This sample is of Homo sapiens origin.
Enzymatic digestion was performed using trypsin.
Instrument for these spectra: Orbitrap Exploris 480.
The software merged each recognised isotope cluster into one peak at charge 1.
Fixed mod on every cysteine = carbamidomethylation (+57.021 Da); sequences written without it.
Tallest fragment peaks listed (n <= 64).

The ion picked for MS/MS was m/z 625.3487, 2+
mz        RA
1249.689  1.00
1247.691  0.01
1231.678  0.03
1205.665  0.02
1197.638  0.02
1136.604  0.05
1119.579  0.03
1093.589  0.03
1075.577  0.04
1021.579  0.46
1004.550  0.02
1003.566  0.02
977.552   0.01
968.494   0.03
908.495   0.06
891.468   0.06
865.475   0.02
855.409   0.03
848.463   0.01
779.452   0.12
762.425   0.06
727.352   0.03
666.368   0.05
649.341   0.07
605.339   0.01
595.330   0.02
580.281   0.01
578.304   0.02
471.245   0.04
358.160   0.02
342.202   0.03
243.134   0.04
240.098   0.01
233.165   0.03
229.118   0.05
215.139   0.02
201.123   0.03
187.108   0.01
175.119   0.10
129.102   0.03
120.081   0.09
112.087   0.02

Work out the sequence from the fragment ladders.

The precursor ion (m/z 625.3487, charge 2+) has a neutral mass of 1248.683 Da.

y ladder, read from the C-terminal end, beginning with water plus a proton (19.018):
y1 175.119: +156.101 = R
y ion 595.330: +420.211 = residues left unassigned
y ion 666.368: +71.038 = A
y ion 779.452: +113.084 = L/I
y ion 908.495: +129.043 = E
y ion 1021.579: +113.084 = L/I
y ion 1136.604: +115.025 = D
Step from the last y ion to MH+: 113.09 = L/I

b-ion ladder, read starting at the N-terminus, from a single proton (1.007):
b2 229.118: +228.111 = a gap that could be D + L/I, or E + V, or M + P
b3 342.202: +113.084 = L/I
b4 471.245: +129.043 = E
b ion 1075.577: +604.332 = residues left unassigned
Gap from the last b ion to MH+ - H2O: 156.10 = R

Together the steps give LDLELA(420.211 Da)R, with each open stretch written as its mass. Mass does not tell L from I, so L stands for either.

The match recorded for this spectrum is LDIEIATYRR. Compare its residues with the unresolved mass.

420.211 Da is TYR, whose residues add up to 420.212.
Whole peptide: calculated 1248.683 Da, measured 1248.683.

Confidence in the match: firm
Labelled peaks:
y1	175.119
y4	595.330
y5	666.368
y6	779.452
y7	908.495
y8	1021.579
y9	1136.604
b2	229.118
b3	342.202
b4	471.245
b9	1075.577
y4-NH3	578.304
y5-NH3	649.341
y6-NH3	762.425
y7-NH3	891.468
y8-H2O	1003.566
y8-NH3	1004.550
y9-NH3	1119.579
a2	201.123
p	1249.689
int. IE-CO	215.139
int. IE	243.134
int. DIE	358.160
imm R-NH3	112.087